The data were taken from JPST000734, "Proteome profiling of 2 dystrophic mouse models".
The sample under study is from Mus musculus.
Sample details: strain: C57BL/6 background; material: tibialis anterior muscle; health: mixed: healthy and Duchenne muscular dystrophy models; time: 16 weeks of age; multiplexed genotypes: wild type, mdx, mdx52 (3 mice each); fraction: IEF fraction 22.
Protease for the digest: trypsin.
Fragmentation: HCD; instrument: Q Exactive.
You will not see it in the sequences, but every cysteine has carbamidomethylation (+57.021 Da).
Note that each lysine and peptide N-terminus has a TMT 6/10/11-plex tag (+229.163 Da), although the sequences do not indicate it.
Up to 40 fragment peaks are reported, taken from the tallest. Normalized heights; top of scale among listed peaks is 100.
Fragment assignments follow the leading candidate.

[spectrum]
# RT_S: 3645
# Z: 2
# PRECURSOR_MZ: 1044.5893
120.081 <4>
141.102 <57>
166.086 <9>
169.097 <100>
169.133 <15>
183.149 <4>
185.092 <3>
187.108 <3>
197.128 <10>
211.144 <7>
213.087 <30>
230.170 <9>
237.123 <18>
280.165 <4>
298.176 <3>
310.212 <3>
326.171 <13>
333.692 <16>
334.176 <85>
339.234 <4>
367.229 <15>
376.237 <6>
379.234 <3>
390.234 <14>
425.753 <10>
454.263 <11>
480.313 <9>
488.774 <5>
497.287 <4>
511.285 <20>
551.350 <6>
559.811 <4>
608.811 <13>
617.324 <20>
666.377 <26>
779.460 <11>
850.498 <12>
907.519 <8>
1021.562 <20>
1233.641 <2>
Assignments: F immonium = 120.081, internal PA-CO = 141.102, y1 = 166.086, internal PA = 169.097, internal PV-CO = 169.133, internal LP-CO = 183.149, internal PD-CO = 185.092, internal PV = 197.128, internal LP = 211.144, internal PD = 213.087, cleaved tag = 230.170, y2 = 237.123, internal VLP = 310.212, internal PDL = 326.171, y3 = 334.176, a1 = 339.234, b1 = 367.229, b2 = 480.313, b3 = 551.350, b9++ = 559.811, b10-NH3++ = 608.811, b10++ = 617.324, b4 = 666.377, b5 = 779.460, b6 = 850.498, b7 = 907.519, b8 = 1021.562, b10 = 1233.641
Interpretation: HIADLAGNPDLVLPVPAF - 0.99
Modified residues: only the fixed ones; Matched intensity: 84%; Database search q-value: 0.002; Taxon: Mus musculus